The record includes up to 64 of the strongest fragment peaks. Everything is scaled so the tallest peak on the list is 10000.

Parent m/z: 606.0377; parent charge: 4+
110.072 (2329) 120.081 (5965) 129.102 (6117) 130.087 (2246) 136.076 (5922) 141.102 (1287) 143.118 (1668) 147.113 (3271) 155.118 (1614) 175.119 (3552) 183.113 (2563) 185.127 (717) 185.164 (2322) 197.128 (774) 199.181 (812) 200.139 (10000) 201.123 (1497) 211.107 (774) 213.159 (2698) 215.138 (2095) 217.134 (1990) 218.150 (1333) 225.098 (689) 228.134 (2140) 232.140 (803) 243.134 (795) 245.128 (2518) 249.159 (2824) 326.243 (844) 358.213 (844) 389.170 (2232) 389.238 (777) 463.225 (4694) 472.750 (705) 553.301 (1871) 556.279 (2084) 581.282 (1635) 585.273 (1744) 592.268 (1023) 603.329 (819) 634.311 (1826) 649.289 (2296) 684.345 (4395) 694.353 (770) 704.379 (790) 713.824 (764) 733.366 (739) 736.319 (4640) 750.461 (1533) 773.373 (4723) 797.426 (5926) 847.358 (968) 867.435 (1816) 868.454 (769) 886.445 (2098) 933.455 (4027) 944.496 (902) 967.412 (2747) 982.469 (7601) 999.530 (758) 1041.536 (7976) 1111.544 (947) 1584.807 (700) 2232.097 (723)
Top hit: NISHEIYKDNETIQSGESSNR
Chance of being right: 90%
Elemental formula: C99H157N31O40 | Precursor error: +0.5 ppm | Bonds covered: 7 of 20 | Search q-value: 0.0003 | Protein's organism: Apis mellifera | Order not fixed by the main ion series: N1-I2, S3-I6, Y7-Q14, S18-N20
Fragment assignments:
| m/z | ion |
|---|---|
| 175.12 | y1 |
| 463.23 | y4 |
| 592.27 | y5 |
| 649.29 | y6 |
| 736.32 | y7 |
| 228.13 | b2 |
| 694.35 | b6 |
| 847.36 | y8-NH3 |
| 211.11 | b2-NH3 |
| 200.14 | a2 |
| 110.07 | Imm-H |
| 136.08 | Imm-Y |

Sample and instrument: Species of origin: Apis mellifera. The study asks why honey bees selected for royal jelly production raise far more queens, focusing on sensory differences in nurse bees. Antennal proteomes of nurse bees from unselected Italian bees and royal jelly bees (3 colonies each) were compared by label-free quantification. The digest was prepared with trypsin. For these measurements the instrument was Q Exactive.